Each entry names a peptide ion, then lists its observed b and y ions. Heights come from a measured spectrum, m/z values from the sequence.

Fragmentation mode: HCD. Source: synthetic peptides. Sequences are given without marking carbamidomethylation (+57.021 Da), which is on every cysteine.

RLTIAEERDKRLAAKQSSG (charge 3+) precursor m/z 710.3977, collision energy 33
[
523.309  18 y_10²⁺
542.791  91 b_9²⁺
658.873  18 y_12²⁺
684.404  64 b_6
723.395  100 y_13²⁺
812.468  18 b_14²⁺
813.446  9 b_7
930.500  9 y_17²⁺
987.042  18 y_18²⁺
1045.611  45 y_10
]

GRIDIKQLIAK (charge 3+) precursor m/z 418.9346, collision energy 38
[
147.113  28 y_1
214.130  11 b_2
218.150  24 y_2
327.214  3 b_3
331.234  8 y_3
342.214  1 b_6²⁺
406.243  7 b_7²⁺
442.241  100 b_4
444.318  4 y_4
462.785  4 b_8²⁺
555.325  15 b_5
683.420  14 b_6
700.472  4 y_6
811.478  3 b_7
924.562  1 b_8
]

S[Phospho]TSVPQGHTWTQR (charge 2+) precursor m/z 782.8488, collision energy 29
[
175.119  3 y_1
269.053  6 b_2
303.178  1 y_2
356.085  3 b_3
404.225  3 y_3
455.154  1 b_4
507.249  2 y_8²⁺
555.776  100 y_9²⁺
590.305  4 y_4
605.310  11 y_10²⁺
648.826  5 y_11²⁺
691.352  6 y_5
699.350  5 y_12²⁺
828.411  4 y_6
885.433  11 y_7
1013.491  3 y_8
1110.544  58 y_9
1209.612  2 y_10
]

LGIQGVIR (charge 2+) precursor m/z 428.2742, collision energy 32
[
171.113  15 b_2
175.119  17 y_1
284.197  6 b_3
286.679  2 y_5²⁺
288.203  7 y_2
343.221  3 y_6²⁺
387.271  5 y_3
444.293  78 y_4
572.352  100 y_5
685.436  19 y_6
742.457  82 y_7
]

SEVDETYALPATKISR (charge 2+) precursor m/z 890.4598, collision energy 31
[
175.119  2 y_1
217.082  23 b_2
262.151  3 y_2
316.150  5 b_3
375.235  4 y_3
431.177  7 b_4
503.330  3 y_4
560.220  4 b_5
560.330  2 y_10²⁺
604.378  3 y_5
610.854  3 y_11²⁺
661.268  5 b_6
675.415  4 y_6
732.888  4 y_13²⁺
772.468  100 y_7
782.422  6 y_14²⁺
824.331  2 b_7
885.552  30 y_8
895.368  5 b_8
956.589  41 y_9
1008.452  2 b_9
1119.652  29 y_10
1220.700  19 y_11
1349.742  5 y_12
1464.769  6 y_13
]

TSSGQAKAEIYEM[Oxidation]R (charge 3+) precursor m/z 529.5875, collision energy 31
[
175.119  7 y_1
189.087  29 b_2
307.634  9 y_4²⁺
322.154  14 y_2
451.197  18 y_3
528.263  8 y_8²⁺
563.782  10 y_9²⁺
614.260  40 y_4
627.811  6 y_10²⁺
656.322  26 y_11²⁺
699.838  100 y_12²⁺
727.344  16 y_5
743.354  41 y_13²⁺
856.387  15 y_6
860.411  12 b_9
927.424  24 y_7
973.495  3 b_10
1055.519  7 y_8
1126.556  4 y_9
]

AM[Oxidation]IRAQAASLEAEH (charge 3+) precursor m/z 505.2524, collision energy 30
[
156.077  100 y_1
219.080  20 b_2
244.636  4 b_4²⁺
285.119  24 y_2
299.645  10 y_5²⁺
332.164  6 b_3
344.184  50 b_6²⁺
356.156  38 y_3
379.703  50 b_7²⁺
415.221  14 b_8²⁺
458.737  6 b_9²⁺
485.199  66 y_4
488.265  6 b_4
559.302  16 b_5
591.797  14 y_11²⁺
598.283  38 y_5
648.339  86 y_12²⁺
685.315  86 y_6
687.361  42 b_6
721.856  12 y_13²⁺
756.352  28 y_7
758.398  56 b_7
827.389  14 y_8
829.435  18 b_8
916.467  16 b_9
]

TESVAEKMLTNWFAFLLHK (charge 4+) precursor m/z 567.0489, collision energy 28
[
147.113  9 y_1
231.098  52 b_2
284.172  19 y_2
318.130  7 b_3
329.208  9 y_5²⁺
364.726  11 y_6²⁺
397.256  12 y_3
438.261  13 y_7²⁺
510.340  18 y_4
531.300  8 y_8²⁺
550.306  5 y_13³⁺
588.322  5 y_9²⁺
602.798  8 b_11²⁺
616.999  13 y_15³⁺
638.846  6 y_10²⁺
650.022  6 y_16³⁺
657.408  44 y_5
679.033  49 y_17³⁺
695.388  6 y_11²⁺
695.837  10 b_12²⁺
722.047  10 y_18³⁺
728.445  100 y_6
760.908  7 y_12²⁺
824.955  4 y_13²⁺
875.514  36 y_7
889.477  6 y_14²⁺
924.995  23 y_15²⁺
989.497  4 b_9
1061.593  6 y_8
1175.636  2 y_9
1204.588  8 b_11
]

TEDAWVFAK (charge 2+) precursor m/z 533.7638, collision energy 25
[
147.113  4 y_1
218.150  5 y_2
231.098  43 b_2
346.124  13 b_3
365.218  13 y_3
417.162  5 b_4
464.287  11 y_4
603.241  2 b_5
650.366  17 y_5
702.309  2 b_6
721.403  15 y_6
836.430  100 y_7
965.473  9 y_8
]

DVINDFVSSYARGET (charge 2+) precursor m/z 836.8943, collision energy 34
[
120.066  2 y_1
215.103  70 b_2
328.187  15 b_3
442.230  5 b_4
462.231  15 y_4
533.268  14 y_5
557.257  9 b_5
696.331  13 y_6
704.325  4 b_6
783.363  24 y_7
870.395  100 y_8
969.464  51 y_9
1116.532  33 y_10
1231.559  23 y_11
1345.602  36 y_12
1458.686  6 y_13
]

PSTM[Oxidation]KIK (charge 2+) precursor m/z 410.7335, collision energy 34
[
147.113  52 y_1
185.092  32 b_2
260.197  20 y_2
281.139  1 b_5²⁺
286.140  10 b_3
318.691  3 y_5²⁺
337.681  3 b_6²⁺
362.207  4 y_6²⁺
388.292  23 y_3
433.175  13 b_4
535.327  12 y_4
561.270  23 b_5
636.375  33 y_5
723.407  100 y_6
]